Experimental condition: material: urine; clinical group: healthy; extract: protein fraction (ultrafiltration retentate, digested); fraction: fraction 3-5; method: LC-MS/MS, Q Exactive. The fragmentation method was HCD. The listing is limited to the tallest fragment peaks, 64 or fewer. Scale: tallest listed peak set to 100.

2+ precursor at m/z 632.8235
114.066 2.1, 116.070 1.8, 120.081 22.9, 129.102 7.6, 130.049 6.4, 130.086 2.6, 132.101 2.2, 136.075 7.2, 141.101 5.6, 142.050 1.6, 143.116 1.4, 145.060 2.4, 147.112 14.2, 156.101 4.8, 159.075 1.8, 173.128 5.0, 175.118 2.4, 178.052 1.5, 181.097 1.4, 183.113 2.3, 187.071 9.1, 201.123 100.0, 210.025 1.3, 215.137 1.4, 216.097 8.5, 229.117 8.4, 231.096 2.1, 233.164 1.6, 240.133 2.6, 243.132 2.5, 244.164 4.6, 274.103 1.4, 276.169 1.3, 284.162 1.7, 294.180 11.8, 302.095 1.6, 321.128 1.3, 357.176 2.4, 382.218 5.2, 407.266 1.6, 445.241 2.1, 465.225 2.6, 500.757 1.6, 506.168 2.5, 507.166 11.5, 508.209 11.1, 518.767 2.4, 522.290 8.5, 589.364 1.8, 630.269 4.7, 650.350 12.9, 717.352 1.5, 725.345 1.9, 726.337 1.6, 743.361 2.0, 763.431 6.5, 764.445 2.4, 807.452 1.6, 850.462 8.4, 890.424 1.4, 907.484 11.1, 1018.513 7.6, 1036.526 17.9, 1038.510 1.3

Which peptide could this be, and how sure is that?
DIQ[+0.9840]GSLQDIFK
ID confidence: 99%

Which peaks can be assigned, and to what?
a2 201.123 | imm. F 120.081 | y9 1036.526 | y1 147.112 | y5 650.350 | y2 294.180 | y8 907.484 | internal Q[+0.9840]G 187.071 | y4 522.290 | b2 229.117 | y7 850.462 | y9-H2O 1018.513 | y1-H2O 129.102 | y6 763.431 | y6 2+ 382.218 | y1-NH3 130.086 | internal IQ[+0.9840] 243.132 | internal GS 145.060 | y9 2+ 518.767 | internal LQD 357.176 | y8-H2O 2+ 445.241 | b7 743.361 | b7-H2O 725.345 | internal Q[+0.9840]G-CO 159.075 | y3 407.266 | internal Q[+0.9840]GS 274.103 | internal IQ[+0.9840]-CO 215.137 | y2-H2O 276.169

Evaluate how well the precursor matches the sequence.
The theoretical m/z is 632.8246, which gives an error of -1.8 ppm.